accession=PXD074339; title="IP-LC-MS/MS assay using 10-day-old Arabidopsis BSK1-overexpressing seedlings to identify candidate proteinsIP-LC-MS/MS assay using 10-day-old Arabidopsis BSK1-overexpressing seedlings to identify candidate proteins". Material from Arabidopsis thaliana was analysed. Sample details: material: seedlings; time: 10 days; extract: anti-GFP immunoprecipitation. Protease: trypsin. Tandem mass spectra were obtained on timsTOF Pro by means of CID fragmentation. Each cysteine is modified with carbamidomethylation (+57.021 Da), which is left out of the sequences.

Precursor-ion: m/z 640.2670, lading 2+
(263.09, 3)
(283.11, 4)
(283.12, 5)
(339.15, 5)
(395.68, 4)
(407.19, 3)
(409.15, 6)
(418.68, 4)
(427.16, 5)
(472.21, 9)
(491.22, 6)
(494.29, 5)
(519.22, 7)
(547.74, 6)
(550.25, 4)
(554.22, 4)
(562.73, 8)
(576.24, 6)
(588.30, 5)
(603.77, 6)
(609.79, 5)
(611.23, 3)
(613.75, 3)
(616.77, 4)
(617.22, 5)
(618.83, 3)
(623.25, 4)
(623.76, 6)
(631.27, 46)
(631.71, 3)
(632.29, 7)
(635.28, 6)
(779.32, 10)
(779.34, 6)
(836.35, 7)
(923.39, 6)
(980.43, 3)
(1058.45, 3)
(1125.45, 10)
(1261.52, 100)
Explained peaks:
ion	m/z
y3 +CRH	472.21
y4 +Y	635.28
y6 +GS	779.32
y7 +G	836.35
y7 2+	418.68
y8 +S	923.39
y10 2+ +GG	519.22
y11 2+ +G	547.74
y12 2+ +G	576.24
b12 2+	562.73
b4-NH3	283.11
b5-H2O	339.15
b6-NH3	427.16
b12-NH3 2+	554.22
precursor-H2O 2+	631.27
Assignment: QGGGGSGGSYCRH, probability 99%
PTMs: only the fixed ones
Chemical formula: C49H74N20O19S
Theoretical neutral mass: 1278.5160 Da
Precursor mass error: +2.7 ppm
Matched intensity: 38%
Cleavages seen: 9 of 12
Measured neutral mass: 1278.519 Da
Specificity: one end was not made by the enzyme